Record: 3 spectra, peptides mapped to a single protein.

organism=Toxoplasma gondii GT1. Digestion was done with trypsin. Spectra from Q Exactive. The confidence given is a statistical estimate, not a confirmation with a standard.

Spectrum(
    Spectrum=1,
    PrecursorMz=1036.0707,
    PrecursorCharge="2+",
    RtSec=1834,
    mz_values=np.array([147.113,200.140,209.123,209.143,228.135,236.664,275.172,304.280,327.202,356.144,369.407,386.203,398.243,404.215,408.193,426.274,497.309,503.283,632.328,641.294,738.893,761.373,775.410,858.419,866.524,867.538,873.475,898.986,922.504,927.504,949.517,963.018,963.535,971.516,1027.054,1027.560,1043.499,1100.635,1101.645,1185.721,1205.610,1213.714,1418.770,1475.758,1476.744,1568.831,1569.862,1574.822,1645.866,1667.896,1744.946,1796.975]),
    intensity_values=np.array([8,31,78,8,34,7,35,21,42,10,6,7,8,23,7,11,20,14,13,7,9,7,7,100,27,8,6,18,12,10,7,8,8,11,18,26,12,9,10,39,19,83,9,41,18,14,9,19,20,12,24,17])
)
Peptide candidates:
1. NIVVAVGGRPHIPEEVEGAK (prob. 99%)
Peak annotations: [(147.113, "y1 +K"), (275.172, "y3 +GA"), (404.215, "y4 +E"), (503.283, "y5 +V"), (632.328, "y6 +E"), (761.373, "y7 +E"), (858.419, "y8 +P"), (971.516, "y9 +I"), (1205.610, "y11 +PH"), (1475.758, "y14 +GGR"), (1574.822, "y15 +V"), (1645.866, "y16 +A"), (1744.946, "y17 +V"), (922.504, "y18^2+ +V"), (228.135, "b2 +NI"), (327.202, "b3 +V"), (426.274, "b4 +V"), (497.309, "b5 +A"), (866.524, "b9"), (1100.635, "b11 +PH"), (1213.714, "b12 +I"), (1568.831, "b15 +PEE"), (1667.896, "b16 +V"), (1796.975, "b17 +E"), (898.986, "b17^2+"), (927.504, "b18^2+ +G"), (963.018, "b19^2+ +A"), (386.203, "y4-H2O"), (200.140, "a2"), (1185.721, "a12"), (1027.054, "p-H2O^2+"), (1027.560, "p-NH3^2+"), (356.144, "int PEE"), (1101.645, "b11 M+1")]

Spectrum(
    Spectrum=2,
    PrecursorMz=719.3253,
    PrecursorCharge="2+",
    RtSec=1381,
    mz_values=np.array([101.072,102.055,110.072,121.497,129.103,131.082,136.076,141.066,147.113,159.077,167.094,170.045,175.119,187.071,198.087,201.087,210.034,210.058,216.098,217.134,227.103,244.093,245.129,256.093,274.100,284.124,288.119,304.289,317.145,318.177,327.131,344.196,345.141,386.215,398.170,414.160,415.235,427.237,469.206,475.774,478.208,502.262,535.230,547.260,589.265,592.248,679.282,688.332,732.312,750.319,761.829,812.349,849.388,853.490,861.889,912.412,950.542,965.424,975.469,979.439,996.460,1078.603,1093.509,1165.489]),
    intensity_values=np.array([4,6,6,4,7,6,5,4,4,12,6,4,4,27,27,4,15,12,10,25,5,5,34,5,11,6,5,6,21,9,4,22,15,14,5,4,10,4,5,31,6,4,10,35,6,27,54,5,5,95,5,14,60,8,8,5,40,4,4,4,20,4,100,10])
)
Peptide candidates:
1. ASGEPFVASGGC[Carbamidomethyl]GGGK (prob. 99%)
Peak annotations: [(147.113, "y1 +K"), (318.177, "y4 +GGG"), (478.208, "y5 +C[Carbamidomethyl]"), (535.230, "y6 +G"), (592.248, "y7 +G"), (679.282, "y8 +S"), (750.319, "y9 +A"), (849.388, "y10 +V"), (996.460, "y11 +F"), (1093.509, "y12 +P"), (547.260, "y12^2+"), (159.077, "b2 +AS"), (216.098, "b3 +G"), (345.141, "b4 +E"), (589.265, "b6 +PF"), (688.332, "b7 +V"), (129.103, "y1-H2O"), (732.312, "y9-H2O"), (979.439, "y11-NH3"), (141.066, "b2-H2O"), (198.087, "b3-H2O"), (327.131, "b4-H2O"), (131.082, "a2"), (317.145, "a4"), (187.071, "int GE"), (217.134, "int PF-CO"), (227.103, "int EP"), (245.129, "int PF"), (284.124, "int GEP"), (344.196, "int PFV"), (415.235, "int PFVA"), (102.055, "immonium E")]

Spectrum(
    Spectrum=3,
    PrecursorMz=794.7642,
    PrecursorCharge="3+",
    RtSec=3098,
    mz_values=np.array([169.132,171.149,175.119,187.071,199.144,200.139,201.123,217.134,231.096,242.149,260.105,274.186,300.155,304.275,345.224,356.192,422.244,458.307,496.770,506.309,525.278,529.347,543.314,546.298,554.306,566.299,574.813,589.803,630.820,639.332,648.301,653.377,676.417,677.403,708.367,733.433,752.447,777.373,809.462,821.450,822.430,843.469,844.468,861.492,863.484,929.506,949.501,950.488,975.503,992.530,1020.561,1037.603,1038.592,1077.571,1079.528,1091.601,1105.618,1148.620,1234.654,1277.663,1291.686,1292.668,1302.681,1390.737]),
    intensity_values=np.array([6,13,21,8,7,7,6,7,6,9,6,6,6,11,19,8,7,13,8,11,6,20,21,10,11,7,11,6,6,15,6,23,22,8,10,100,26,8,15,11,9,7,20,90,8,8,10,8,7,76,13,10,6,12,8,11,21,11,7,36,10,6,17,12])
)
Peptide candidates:
1. VVGIHFVGPNAGELMQGFALAVR (prob. 99%)
Peak annotations: [(175.119, "y1 +R"), (274.186, "y2 +V"), (345.224, "y3 +A"), (458.307, "y4 +L"), (529.347, "y5 +A"), (676.417, "y6 +F"), (733.433, "y7 +G"), (861.492, "y8 +Q"), (992.530, "y9 +M"), (496.770, "y9^2+"), (1105.618, "y10 +L"), (1234.654, "y11 +E"), (1291.686, "y12 +G"), (199.144, "b2 +VV"), (506.309, "b5 +GIH"), (653.377, "b6 +F"), (752.447, "b7 +V"), (809.462, "b8 +G"), (1020.561, "b10 +PN"), (1091.601, "b11 +A"), (546.298, "b11^2+"), (1148.620, "b12 +G"), (574.813, "b12^2+"), (1277.663, "b13 +E"), (639.332, "b13^2+"), (1390.737, "b14 +L"), (844.468, "y8-NH3"), (975.503, "y9-NH3"), (566.299, "b12-NH3^2+"), (630.820, "b13-NH3^2+"), (171.149, "a2"), (187.071, "int GE"), (260.105, "int MQ"), (300.155, "int GEL")]

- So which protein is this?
  Thioredoxin reductase (TGGT1_309730, S7W164).

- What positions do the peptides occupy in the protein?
  NIVVAVGGRPHIPEEVEGAK (303-322), VVGIHFVGPNAGELMQGFALAVR (593-615), ASGEPFVASGGCGGGK (645-660).

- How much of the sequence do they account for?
  Out of 662 residues, 59; that is 9%.